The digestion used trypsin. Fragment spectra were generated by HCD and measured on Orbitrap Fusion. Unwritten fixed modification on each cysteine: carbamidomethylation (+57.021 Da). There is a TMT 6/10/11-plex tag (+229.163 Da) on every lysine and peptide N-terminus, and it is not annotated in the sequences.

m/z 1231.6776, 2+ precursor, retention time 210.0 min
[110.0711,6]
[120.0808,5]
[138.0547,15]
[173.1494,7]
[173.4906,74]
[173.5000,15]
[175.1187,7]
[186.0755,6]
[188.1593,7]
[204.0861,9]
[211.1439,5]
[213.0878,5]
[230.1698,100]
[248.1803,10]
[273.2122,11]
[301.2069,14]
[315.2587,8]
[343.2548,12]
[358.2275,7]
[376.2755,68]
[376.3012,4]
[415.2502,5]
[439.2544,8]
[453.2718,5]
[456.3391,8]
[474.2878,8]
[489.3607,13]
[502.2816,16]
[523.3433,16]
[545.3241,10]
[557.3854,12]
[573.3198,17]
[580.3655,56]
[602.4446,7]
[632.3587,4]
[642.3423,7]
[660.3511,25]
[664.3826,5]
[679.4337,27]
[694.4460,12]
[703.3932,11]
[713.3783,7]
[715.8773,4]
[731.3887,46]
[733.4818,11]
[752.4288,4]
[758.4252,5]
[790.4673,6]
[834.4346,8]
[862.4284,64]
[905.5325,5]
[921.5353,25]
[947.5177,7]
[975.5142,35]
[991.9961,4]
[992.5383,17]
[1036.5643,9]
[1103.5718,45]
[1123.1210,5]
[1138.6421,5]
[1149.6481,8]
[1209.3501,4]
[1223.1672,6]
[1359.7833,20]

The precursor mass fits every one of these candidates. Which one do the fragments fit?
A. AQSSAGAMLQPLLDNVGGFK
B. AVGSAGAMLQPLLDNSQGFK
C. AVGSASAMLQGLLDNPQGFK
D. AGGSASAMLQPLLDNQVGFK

D, peptide AGGSASAMLQPLLDNQVGFK.

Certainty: 99%
Annotation: 120.08: immonium F, 211.14: internal PL, 230.17: tag ion, 273.21: a1, 301.21: b1, 358.23: b2, 376.28: y1, 415.25: b3, 439.25: internal PLLD, 474.29: a4, 502.28: b4, 523.34: y2, 545.32: a5, 573.32: b5, 580.37: y3, 632.36: a6, 642.34: b6-H2O, 660.35: b6, 679.43: y4, 703.39: a7, 713.38: b7-H2O, 731.39: b7, 790.47: y5-NH3, 834.43: a8, 862.43: b8, 921.54: y6, 947.52: a9, 975.51: b9, 1036.56: y7, 1103.57: b10, 1149.65: y8, 1223.17: p-NH3^2, 1359.78: y10